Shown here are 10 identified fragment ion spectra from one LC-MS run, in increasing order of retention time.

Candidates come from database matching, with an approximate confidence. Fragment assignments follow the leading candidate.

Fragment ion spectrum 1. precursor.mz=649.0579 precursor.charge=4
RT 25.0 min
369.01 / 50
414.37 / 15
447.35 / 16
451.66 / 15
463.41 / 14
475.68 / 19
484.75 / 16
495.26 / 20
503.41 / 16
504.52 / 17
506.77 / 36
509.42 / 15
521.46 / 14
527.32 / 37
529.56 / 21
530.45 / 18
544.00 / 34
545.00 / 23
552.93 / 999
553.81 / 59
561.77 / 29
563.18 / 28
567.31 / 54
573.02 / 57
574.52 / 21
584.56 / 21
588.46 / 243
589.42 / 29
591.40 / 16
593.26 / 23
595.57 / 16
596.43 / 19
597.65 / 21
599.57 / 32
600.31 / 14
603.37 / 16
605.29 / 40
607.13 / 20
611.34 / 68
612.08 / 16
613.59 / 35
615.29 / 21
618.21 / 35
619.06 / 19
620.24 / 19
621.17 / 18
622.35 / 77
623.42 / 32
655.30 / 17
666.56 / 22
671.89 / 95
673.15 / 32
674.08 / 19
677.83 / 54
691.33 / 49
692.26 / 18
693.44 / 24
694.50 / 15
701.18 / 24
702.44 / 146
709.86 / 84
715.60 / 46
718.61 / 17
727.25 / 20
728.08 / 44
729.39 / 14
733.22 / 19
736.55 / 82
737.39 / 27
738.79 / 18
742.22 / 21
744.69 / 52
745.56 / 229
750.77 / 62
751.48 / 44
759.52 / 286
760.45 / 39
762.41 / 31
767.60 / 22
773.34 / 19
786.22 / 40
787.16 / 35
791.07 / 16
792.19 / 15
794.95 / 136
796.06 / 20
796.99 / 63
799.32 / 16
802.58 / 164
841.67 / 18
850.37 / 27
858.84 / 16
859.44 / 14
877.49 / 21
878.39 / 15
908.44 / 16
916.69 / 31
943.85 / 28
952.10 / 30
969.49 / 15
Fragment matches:
552.93: y11(2+)
588.46: y12(2+)
702.44: y14(2+)
759.52: y15(2+)
794.95: y16(2+)
802.58: y24(3+)
563.18: b6
691.33: b7
762.41: b8
877.49: b9
709.86: b14(2+)
745.56: b15(2+)
671.89: y20-H2O(3+)
736.55: b15-H2O(2+)
692.26: b7 iso1
878.39: b9 iso1
Assignment: TSSSSLQADQANNNAPGPRPGSGSHR
Estimated probability: 99%
Backbone bonds with an ion: 10 of 25 | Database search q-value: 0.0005 | Neutral mass: 2592.202 Da

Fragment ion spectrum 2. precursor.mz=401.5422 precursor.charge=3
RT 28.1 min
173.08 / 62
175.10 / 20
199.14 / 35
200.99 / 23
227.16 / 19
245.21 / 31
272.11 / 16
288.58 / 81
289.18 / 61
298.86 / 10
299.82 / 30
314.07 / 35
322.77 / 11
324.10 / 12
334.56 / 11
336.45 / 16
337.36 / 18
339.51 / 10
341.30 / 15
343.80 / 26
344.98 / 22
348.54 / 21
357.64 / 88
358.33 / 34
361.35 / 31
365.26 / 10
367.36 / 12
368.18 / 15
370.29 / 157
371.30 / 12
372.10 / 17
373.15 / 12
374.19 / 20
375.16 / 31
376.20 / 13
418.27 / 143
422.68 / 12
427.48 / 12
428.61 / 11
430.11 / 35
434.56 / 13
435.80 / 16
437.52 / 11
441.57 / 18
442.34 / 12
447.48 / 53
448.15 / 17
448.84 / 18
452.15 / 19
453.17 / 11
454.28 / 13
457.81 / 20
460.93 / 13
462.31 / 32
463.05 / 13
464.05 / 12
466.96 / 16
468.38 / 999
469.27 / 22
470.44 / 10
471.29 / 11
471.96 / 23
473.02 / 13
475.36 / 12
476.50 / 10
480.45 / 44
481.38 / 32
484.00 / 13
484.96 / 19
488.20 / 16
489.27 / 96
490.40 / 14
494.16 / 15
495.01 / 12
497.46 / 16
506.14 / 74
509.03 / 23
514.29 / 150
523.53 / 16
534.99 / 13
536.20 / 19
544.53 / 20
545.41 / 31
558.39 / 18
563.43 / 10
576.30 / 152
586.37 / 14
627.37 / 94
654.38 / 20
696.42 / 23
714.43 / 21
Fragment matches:
175.10: y1
289.18: y2
418.27: y3
489.27: y4
576.30: y5
288.58: y5(2+)
514.29: b4
627.37: b5
714.43: b6
357.64: b6(2+)
696.42: b6-H2O
490.40: y4 iso1
Assignment: RLDELSAENR
Estimated probability: 99%
Backbone bonds with an ion: 6 of 9 | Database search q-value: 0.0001 | Neutral mass: 1201.605 Da

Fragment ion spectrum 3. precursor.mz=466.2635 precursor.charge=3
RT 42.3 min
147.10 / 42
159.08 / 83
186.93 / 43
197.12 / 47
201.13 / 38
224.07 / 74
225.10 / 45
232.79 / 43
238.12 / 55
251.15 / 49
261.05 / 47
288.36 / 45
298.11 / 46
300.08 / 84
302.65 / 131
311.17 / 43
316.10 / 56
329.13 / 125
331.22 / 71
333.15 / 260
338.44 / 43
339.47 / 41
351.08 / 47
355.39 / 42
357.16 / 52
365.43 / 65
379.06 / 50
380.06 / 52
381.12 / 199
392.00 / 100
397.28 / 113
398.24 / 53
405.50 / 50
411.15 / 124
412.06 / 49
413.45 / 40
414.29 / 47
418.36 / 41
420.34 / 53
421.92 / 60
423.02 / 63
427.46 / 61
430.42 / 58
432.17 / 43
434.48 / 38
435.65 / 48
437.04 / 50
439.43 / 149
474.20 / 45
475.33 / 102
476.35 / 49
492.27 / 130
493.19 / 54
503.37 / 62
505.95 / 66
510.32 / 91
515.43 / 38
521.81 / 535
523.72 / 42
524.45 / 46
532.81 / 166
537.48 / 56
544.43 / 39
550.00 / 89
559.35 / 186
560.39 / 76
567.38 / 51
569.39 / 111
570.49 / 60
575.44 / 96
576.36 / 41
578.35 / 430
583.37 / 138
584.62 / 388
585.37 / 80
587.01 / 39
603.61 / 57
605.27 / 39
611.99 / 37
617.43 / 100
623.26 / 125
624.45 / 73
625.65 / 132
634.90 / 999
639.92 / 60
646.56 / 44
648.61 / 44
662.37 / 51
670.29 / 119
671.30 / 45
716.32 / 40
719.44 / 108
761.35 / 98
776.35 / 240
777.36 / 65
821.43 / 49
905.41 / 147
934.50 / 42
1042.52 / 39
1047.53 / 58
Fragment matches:
147.10: y1
333.15: y2
559.35: y4
719.44: y5
776.35: y6
905.41: y7
1042.52: y8
521.81: y8(2+)
578.35: y9(2+)
634.90: y10(2+)
492.27: b4
311.17: b5(2+)
532.81: b9(2+)
316.10: y2-NH3
569.39: y9-H2O(2+)
475.33: b4-NH3
302.65: b5-NH3(2+) or b5-H2O(2+)
411.15: b7-NH3(2+) or b7-H2O(2+)
625.65: b10(2+) or y10-H2O(2+)
159.08: imm(W)
493.19: b4 iso1
560.39: y4 iso1
777.36: y6 iso1
Assignment: KLIHEGC[Carbamidomethyl]LLWK
Estimated probability: 99%
Backbone bonds with an ion: 9 of 10 | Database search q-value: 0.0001 | Protein: Rho guanine nucleotide exchange factor 2 (Arhgef2, Q60875) | Protein positions: 473-483 | Neutral mass: 1395.769 Da

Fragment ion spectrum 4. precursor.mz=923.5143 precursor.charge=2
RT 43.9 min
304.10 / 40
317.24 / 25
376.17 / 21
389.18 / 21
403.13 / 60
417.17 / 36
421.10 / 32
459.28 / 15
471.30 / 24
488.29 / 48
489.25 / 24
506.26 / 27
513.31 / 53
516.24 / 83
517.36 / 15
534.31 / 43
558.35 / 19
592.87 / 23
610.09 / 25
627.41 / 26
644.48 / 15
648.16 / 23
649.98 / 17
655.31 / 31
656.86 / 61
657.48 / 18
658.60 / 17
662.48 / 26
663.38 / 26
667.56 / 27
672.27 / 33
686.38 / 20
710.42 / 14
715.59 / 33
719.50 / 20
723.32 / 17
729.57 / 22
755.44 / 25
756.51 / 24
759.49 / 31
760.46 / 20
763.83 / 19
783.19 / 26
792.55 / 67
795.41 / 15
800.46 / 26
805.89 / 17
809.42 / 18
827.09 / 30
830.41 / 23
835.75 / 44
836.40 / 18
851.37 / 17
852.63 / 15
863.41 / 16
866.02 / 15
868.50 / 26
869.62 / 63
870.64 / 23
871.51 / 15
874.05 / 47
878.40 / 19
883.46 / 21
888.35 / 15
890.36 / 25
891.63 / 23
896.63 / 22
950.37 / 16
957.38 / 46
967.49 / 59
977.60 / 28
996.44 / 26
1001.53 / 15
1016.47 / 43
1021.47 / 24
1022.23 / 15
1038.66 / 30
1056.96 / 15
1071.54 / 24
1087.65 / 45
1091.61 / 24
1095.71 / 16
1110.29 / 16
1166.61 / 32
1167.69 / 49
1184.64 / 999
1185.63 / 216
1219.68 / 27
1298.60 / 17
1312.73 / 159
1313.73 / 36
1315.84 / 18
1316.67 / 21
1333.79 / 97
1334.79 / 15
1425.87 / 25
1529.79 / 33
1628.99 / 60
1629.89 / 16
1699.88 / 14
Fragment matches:
317.24: y3
513.31: y5
627.41: y6
755.44: y7
869.62: y8
1016.47: y9
1087.65: y10
1184.64: y11
592.87: y11(2+)
1312.73: y12
656.86: y12(2+)
1425.87: y13
792.55: y15(2+)
874.05: y16(2+)
421.10: b4
534.31: b5
662.48: b6
759.49: b7
830.41: b8
977.60: b9
1091.61: b10
1219.68: b11
1333.79: b12
1529.79: b14
1628.99: b15
1699.88: b16
1166.61: y11-H2O
1167.69: y11-NH3
403.13: b4-H2O
516.24: b5-H2O
1316.67: b12-NH3
506.26: a5
517.36: b5-H2O iso1
760.46: b7 iso1
870.64: y8 iso1
1185.63: y11 iso1
1313.73: y12 iso1
1334.79: b12 iso1
1629.89: b15 iso1
Assignment: VYGTIKPAFNQNPVVAK
Estimated probability: 99%
Backbone bonds with an ion: 14 of 16 | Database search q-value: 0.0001 | Protein: SH3 and multiple ankyrin repeat domains protein 2 (Shank2, Q80Z38) | Protein positions: 541-557 | Neutral mass: 1845.014 Da

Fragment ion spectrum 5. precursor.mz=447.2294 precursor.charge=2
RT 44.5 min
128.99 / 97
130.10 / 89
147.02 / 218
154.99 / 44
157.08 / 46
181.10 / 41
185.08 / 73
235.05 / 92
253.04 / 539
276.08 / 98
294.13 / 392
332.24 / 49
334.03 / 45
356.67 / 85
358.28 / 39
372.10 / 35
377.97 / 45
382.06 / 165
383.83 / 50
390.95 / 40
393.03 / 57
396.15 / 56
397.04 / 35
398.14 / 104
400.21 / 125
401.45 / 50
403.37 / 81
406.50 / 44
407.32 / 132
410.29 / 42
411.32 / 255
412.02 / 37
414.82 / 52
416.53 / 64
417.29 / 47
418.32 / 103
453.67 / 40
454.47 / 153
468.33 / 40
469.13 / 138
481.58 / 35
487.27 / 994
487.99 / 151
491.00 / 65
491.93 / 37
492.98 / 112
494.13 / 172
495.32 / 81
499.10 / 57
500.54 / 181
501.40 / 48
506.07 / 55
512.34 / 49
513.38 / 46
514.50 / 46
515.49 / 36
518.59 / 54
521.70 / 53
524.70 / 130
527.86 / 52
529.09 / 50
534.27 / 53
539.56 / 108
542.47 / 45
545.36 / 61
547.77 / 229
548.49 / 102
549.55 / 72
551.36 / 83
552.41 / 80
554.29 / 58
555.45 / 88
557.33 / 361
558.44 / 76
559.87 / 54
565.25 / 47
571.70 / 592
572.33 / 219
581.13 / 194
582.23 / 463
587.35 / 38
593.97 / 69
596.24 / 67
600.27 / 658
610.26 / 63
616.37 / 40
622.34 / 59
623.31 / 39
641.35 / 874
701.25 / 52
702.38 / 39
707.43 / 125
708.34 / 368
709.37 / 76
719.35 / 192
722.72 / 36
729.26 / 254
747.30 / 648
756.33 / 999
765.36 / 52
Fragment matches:
147.02: y1
294.13: y2
407.32: y3
494.13: y4
641.35: y5
756.33: y6
253.04: b2
400.21: b3
487.27: b4
600.27: b5
747.30: b6
128.99: y1-H2O
276.08: y2-H2O
235.05: b2-H2O
382.06: b3-H2O
469.13: b4-H2O
582.23: b5-H2O
729.26: b6-H2O
372.10: a3
719.35: a6
Assignment: HDFSLFK
Estimated probability: 99%
Backbone bonds with an ion: 6 of 6 | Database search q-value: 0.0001 | Neutral mass: 892.444 Da

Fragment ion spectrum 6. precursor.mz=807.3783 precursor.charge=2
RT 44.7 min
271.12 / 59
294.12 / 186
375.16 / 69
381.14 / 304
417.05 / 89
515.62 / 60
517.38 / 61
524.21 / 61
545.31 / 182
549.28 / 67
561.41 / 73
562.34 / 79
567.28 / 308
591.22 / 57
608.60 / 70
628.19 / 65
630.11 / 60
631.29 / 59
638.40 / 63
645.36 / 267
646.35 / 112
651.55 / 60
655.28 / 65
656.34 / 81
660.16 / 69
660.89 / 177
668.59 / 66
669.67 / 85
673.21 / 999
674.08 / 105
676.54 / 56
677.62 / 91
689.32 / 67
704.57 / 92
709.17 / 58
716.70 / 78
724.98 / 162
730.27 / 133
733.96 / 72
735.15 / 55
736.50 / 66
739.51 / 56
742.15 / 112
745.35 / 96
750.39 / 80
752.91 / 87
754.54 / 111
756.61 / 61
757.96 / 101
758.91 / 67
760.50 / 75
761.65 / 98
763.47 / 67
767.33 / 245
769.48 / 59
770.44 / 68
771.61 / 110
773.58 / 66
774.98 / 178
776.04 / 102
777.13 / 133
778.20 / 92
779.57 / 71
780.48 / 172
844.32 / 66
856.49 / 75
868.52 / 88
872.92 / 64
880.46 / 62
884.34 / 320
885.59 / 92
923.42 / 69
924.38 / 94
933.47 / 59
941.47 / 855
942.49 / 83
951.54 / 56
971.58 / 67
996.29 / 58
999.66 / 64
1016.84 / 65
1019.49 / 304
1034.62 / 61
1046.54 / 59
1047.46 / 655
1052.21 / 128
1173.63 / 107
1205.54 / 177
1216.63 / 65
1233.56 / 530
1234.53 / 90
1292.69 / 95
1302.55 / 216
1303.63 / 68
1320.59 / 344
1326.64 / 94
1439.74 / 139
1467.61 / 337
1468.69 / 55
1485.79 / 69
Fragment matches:
294.12: y2
381.14: y3
567.28: y4
730.27: y5
844.32: y6
941.47: y7
1326.64: y10
417.05: b3
545.31: b4
673.21: b5
770.44: b6
884.34: b7
1047.46: b8
1233.56: b9
1320.59: b10
660.89: b10(2+)
1467.61: b11
549.28: y4-H2O
923.42: y7-H2O
924.38: y7-NH3
271.12: b2-NH3
655.28: b5-H2O
656.34: b5-NH3
1302.55: b10-H2O
645.36: a5
1019.49: a8
1205.54: a9
674.08: b5 iso1
942.49: y7 iso1
1234.53: b9 iso1
1468.69: b11 iso1
Assignment: MREQQPNYWSFK
Estimated probability: 99%
Backbone bonds with an ion: 10 of 11 | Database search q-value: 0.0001 | Neutral mass: 1612.742 Da

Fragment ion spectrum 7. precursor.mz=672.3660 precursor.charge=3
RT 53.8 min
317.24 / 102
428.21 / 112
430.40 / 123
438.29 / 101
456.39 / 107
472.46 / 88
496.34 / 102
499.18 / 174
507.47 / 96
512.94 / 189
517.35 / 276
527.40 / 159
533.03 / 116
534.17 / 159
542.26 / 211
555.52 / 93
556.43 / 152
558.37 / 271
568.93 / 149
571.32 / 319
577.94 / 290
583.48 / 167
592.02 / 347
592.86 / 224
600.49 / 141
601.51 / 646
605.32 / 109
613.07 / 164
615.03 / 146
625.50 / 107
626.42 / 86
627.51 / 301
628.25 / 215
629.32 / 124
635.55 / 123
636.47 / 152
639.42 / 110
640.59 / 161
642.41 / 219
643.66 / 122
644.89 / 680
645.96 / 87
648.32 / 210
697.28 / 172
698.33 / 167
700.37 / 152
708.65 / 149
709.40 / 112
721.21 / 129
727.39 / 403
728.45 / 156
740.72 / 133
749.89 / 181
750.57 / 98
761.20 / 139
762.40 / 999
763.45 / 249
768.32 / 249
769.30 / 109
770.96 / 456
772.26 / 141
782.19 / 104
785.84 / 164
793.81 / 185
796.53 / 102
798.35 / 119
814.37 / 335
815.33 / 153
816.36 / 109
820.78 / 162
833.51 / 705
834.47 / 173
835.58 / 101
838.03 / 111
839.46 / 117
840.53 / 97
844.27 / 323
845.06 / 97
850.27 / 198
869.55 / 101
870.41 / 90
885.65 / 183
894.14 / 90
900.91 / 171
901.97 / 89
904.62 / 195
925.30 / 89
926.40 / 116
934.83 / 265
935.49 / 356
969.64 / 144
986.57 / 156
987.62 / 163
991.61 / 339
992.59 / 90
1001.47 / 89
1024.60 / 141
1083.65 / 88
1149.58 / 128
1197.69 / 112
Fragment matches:
317.24: y3
517.35: y5
648.32: y6
762.40: y7
833.51: y8
904.62: y9
991.61: y10
496.34: y10(2+)
601.51: y12(2+)
644.89: y13(2+)
844.27: y17(2+)
428.21: b4
499.18: b5
628.25: b6
727.39: b7
814.37: b8
456.39: b9(2+)
1024.60: b10
512.94: b10(2+)
556.43: b11(2+)
592.02: b12(2+)
627.51: b13(2+)
885.65: b18(2+)
935.49: b19(2+)
749.89: b15(2+) or y15-H2O(2+)
728.45: b7 iso1
763.45: y7 iso1
815.33: b8 iso1
834.47: y8 iso1
992.59: y10 iso1
Assignment: AKEVAEVSPLSAANMSIAVK
Estimated probability: 99%
Backbone bonds with an ion: 16 of 19 | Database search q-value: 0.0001 | Neutral mass: 2014.076 Da

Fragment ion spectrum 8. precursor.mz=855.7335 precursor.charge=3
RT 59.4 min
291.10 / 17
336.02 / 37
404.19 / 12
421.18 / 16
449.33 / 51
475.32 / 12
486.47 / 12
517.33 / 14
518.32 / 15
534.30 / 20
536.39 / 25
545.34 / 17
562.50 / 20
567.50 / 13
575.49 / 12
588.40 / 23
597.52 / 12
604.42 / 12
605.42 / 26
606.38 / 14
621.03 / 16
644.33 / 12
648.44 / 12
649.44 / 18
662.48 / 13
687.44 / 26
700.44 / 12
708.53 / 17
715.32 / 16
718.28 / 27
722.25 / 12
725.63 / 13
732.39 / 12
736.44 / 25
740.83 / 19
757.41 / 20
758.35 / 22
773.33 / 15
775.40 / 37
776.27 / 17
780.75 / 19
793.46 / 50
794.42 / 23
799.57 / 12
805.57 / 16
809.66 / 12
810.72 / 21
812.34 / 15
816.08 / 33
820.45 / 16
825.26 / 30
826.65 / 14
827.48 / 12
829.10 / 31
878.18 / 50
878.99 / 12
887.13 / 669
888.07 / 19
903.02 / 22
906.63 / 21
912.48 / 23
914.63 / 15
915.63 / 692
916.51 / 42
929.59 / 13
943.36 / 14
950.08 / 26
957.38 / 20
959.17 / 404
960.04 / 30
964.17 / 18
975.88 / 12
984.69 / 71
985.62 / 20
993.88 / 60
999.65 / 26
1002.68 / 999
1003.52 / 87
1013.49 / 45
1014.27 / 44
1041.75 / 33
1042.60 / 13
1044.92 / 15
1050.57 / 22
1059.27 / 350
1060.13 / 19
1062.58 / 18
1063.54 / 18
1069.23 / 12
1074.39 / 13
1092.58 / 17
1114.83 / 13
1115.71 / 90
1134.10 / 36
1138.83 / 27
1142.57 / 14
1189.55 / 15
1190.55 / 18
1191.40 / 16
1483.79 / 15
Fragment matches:
887.13: y15(2+)
915.63: y16(2+)
959.17: y17(2+)
1002.68: y18(2+)
1059.27: y19(2+)
1115.71: y20(2+)
336.02: b3
449.33: b4
736.44: b7
793.46: b8
1138.83: b21(2+)
906.63: y16-H2O(2+)
950.08: y17-H2O(2+)
775.40: b8-H2O
776.27: b8-H2O iso1
794.42: b8 iso1
Assignment: GMFLISSGPPEMYEVHAASRDDR
Estimated probability: 99%
Backbone bonds with an ion: 7 of 22 | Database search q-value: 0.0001 | Neutral mass: 2564.179 Da

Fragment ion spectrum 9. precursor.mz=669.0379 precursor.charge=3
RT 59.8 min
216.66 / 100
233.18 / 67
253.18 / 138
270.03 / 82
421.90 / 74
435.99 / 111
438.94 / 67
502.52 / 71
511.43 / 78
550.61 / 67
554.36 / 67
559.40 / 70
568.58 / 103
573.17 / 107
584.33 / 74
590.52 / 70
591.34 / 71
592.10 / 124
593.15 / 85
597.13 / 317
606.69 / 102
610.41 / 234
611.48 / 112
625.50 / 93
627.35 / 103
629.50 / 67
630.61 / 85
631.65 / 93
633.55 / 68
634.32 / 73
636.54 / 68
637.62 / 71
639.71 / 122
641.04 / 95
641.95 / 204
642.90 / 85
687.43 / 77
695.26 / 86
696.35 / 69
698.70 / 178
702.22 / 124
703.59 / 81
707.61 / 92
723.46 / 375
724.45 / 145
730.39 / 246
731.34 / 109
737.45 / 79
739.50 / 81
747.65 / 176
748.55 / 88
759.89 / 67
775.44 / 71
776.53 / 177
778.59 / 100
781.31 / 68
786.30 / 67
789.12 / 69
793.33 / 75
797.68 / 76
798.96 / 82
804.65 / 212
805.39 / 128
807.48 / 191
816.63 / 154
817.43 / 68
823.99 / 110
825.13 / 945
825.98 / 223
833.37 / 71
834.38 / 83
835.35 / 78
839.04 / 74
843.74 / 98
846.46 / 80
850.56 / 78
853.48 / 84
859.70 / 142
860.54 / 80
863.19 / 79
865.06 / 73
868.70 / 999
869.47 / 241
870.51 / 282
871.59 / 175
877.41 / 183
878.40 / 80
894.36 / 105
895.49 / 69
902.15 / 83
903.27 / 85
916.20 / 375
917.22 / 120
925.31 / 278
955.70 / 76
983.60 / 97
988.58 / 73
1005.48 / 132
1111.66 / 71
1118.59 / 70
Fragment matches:
894.36: y7
568.58: y9(2+)
641.95: y10(2+)
698.70: y11(2+)
776.53: y13(2+)
825.13: y14(2+)
868.70: y15(2+)
631.65: y16(3+)
270.03: b2
511.43: b5
610.41: b6
723.46: b7
870.51: b8
435.99: b8(2+)
983.60: b9
1111.66: b10
916.20: b16(2+)
730.39: y6-NH3
877.41: y7-NH3
253.18: b2-NH3
611.48: b6 iso1
724.45: b7 iso1
731.34: y6-NH3 iso1
871.59: b8 iso1
878.40: y7-NH3 iso1
895.49: y7 iso1
Assignment: LRSPGVLFLQFGEETRR
Estimated probability: 99%
Backbone bonds with an ion: 11 of 16 | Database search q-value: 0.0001 | Neutral mass: 2004.092 Da

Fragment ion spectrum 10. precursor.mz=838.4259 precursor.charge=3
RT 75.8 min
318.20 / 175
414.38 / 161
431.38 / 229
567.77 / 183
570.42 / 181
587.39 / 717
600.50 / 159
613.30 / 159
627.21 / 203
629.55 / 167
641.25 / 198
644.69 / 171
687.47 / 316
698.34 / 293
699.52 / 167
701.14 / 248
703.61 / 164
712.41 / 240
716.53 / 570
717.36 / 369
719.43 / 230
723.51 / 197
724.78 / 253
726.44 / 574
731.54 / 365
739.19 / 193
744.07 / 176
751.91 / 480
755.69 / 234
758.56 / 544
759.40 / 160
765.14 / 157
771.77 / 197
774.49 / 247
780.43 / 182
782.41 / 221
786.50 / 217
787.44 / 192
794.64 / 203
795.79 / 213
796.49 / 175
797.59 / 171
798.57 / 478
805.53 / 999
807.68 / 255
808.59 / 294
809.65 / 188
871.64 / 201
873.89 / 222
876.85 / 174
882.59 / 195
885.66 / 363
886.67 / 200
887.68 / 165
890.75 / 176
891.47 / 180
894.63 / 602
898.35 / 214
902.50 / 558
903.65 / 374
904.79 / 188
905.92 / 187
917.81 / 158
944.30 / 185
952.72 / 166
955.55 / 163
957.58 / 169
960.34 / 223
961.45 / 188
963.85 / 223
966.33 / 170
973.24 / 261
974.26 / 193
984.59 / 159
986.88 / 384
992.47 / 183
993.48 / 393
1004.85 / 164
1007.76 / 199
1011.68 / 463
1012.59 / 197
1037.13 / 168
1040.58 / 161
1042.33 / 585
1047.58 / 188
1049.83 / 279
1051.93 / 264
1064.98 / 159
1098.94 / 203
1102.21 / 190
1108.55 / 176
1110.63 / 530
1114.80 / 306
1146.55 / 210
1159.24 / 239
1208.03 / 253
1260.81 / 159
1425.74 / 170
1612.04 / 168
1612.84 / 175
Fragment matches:
318.20: y3
431.38: y4
587.39: y6
716.53: y7
902.50: y8
751.91: y13(2+)
894.63: y16(2+)
944.30: y17(2+)
1064.98: y19(2+)
726.44: b7
882.59: b9
1011.68: b10
1110.63: b11
1425.74: b14
992.47: b18(2+)
1042.33: b19(2+)
1146.55: b21-H2O(2+)
903.65: y8 iso1
1012.59: b10 iso1
Assignment: VGDIIEVVGEVEEGWWEGVLNGK
Estimated probability: 99%
Backbone bonds with an ion: 13 of 22 | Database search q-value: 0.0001 | Neutral mass: 2512.256 Da

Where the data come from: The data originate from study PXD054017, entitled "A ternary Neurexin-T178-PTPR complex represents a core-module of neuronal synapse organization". Species in the dataset: Mus musculus and Rattus norvegicus. Sample details: material: brain membrane fraction; genotype: NRX3 knockout; treatment: affinity purification with anti-NRX3; method: Orbitrap Elite, CID top10. The proteins had been digested by trypsin. MS2 fragmentation method: CID. Fragments were measured at unit resolution, so match them within 0.5 m/z.